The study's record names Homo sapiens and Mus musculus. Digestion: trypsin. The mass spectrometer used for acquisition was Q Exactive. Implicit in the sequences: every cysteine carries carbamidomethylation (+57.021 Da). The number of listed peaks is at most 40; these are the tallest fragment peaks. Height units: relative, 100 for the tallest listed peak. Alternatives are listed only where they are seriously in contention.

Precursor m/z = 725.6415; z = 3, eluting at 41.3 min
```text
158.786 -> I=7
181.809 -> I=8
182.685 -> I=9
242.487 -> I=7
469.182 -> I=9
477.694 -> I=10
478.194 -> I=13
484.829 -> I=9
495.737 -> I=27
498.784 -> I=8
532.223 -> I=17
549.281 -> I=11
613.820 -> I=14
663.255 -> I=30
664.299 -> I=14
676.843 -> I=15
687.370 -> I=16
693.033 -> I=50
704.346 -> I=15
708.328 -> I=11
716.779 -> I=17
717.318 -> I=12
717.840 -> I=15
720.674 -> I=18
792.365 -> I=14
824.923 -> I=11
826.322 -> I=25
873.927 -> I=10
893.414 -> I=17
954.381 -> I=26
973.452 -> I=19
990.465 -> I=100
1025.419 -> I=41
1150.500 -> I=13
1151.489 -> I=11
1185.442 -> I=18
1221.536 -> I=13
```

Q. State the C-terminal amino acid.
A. Lysine, symbol K.

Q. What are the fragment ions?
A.
- b7-NH3++, 469.182
- b7++, 477.694
- y8++, 495.737
- b4, 532.223
- y4, 549.281
- b5, 663.255
- y6, 792.365
- b6, 826.322
- y7, 893.414
- b7, 954.381
- y8, 990.465
- b8, 1025.419
- y9, 1150.500
- b9, 1185.442
- y10, 1221.536

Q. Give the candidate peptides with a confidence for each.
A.
#1 KENCMYQACPTQDCNKK (confident)

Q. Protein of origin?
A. Replication protein A 70 kDa DNA-binding subunit (RPA1, P27694, Homo sapiens), residues 473 to 489; it is shared, with other genes numbering 1.

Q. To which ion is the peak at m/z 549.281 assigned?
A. The annotation at m/z 549.281 is y4, which stands for the last 4 residues (CNKK), charge 1+.